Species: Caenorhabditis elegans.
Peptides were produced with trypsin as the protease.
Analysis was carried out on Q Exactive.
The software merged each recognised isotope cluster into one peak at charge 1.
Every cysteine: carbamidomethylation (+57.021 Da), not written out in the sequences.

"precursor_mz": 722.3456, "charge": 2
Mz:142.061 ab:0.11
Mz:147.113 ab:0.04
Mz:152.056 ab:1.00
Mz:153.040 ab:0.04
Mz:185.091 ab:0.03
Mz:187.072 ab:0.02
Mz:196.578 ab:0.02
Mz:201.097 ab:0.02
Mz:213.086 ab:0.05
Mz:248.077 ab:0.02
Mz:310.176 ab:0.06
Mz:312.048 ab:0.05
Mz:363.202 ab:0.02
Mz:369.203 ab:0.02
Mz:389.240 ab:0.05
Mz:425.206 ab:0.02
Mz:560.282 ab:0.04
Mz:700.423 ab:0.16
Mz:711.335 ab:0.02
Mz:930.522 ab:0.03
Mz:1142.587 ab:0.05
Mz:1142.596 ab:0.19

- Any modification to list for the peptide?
  No, nothing to report.

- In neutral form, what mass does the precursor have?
  1442.677 Da. Working: subtract the proton mass 1.00728 from the m/z, then multiply by 2.

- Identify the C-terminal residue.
  Lysine, written K.

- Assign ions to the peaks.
  y1 147.11, b2 187.07, y3 389.24, y6 700.42, y8 930.52, y10 1142.60

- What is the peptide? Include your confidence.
  ADDPDETPTILEK
Estimated confidence: confident

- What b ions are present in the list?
  b2.

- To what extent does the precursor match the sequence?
  We calculate m/z 722.3461, so the error is -0.7 ppm.